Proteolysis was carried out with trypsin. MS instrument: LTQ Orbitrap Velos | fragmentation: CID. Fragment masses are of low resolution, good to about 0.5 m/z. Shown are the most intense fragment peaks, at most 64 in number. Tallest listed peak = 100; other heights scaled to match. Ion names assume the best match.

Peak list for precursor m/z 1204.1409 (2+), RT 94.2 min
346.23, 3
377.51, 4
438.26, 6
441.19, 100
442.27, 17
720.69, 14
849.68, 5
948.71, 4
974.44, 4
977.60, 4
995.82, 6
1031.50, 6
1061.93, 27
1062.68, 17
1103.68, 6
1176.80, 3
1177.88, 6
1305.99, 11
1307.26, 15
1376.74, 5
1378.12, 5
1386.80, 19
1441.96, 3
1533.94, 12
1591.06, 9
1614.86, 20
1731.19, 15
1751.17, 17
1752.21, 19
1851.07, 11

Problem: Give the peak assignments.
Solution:
720.69	y(3) +K(itraq8)LR
849.68	y(4) +E
948.71	y(5) +V
1061.93	y(6) +L
1176.80	y(7) +D
1305.99	y(8) +E
1376.74	y(9) +A
1591.06	y(11) +DV
1751.17	y(12) +C(cam)
346.23	b(3) +(ac)-SES
1031.50	b(9)
441.19	b(4)-H2O
1441.96	b(13)-H2O
442.27	b(4)-H2O isotope
1752.21	y(12) isotope

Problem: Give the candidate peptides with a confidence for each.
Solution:
1. (ac)-SESLVVC(cam)DVAEDLVEK(itraq8)LR (prob. 99%)